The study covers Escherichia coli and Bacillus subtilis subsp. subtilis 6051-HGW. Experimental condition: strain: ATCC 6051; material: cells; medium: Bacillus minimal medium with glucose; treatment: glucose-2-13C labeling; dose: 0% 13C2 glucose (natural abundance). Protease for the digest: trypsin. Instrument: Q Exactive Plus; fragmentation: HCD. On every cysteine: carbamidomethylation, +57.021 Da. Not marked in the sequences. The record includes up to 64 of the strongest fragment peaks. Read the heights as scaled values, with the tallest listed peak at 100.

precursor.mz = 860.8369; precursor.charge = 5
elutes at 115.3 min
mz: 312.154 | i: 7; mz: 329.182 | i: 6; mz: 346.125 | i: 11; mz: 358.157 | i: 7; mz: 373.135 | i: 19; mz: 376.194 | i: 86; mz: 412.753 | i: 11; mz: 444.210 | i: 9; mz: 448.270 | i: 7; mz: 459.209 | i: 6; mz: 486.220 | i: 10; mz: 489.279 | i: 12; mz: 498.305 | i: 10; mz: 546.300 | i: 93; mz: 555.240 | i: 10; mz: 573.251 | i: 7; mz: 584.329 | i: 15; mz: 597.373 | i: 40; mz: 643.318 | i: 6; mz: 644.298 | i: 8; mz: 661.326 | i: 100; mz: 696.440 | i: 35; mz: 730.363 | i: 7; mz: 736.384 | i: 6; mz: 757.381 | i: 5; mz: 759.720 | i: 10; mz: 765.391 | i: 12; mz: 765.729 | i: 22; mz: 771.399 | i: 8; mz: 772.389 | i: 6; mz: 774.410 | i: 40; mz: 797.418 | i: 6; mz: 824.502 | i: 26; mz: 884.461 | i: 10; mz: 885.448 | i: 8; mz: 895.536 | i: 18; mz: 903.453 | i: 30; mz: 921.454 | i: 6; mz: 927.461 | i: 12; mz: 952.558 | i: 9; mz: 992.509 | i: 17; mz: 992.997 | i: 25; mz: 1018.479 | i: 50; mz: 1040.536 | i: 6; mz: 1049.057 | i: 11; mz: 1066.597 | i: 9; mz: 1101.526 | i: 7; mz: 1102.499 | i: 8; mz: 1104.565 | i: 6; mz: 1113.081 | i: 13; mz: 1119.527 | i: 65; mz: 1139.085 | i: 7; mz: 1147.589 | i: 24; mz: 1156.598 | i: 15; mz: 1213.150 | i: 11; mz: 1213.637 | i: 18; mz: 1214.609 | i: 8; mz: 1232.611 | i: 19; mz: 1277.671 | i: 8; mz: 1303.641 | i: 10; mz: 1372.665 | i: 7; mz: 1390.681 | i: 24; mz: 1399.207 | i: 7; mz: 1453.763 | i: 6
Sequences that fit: {"VRELVVQAGNTGTQDKATDLQSIQDEISALTDEIDGISNR": 0.99}
Monoisotopic mass: 4299.1466 Da; Matched intensity: 83%; Backbone bonds with an ion: 25 of 39; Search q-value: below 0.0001; Protein: Flagellin (hag, P02968); Observed mass: 4299.148 Da; Residues the ladder does not order: V1-L4, G12-Q14, D15-D19, I23-E26, S38-R40
Fragment ions: 329.182 internal LQS, 346.125 internal TDE, 373.135 internal QDE, 376.194 y(3), 412.753 b(7)^2, 444.210 internal DLQS, 448.270 b(8)^2, 459.209 internal LTDE, 486.220 internal IQDE, 489.279 y(4), 498.305 b(4), 546.300 y(5), 584.329 b(11)^2, 597.373 b(5), 643.318 y(6)-H2O, 644.298 y(6)-NH3, 661.326 y(6), 696.440 b(6), 757.381 y(7)-NH3, 771.399 b(22)^3, 774.410 y(7), 824.502 b(7), 885.448 y(8)-H2O, 895.536 b(8), 903.453 y(8), 952.558 b(9), 992.509 b(19)^2, 1018.479 y(9), 1040.536 b(20)-NH3^2, 1049.057 b(20)^2, 1066.597 b(10), 1101.526 y(10)-H2O, 1102.499 y(10)-NH3, 1104.565 b(21)-NH3^2, 1113.081 b(21)^2, 1119.527 y(10), 1147.589 b(22)-H2O^2, 1156.598 b(22)^2, 1214.609 y(11)-H2O, 1232.611 y(11), 1303.641 y(12), 1372.665 y(13)-H2O, 1390.681 y(13), 1399.207 b(26)^2, 1453.763 b(14)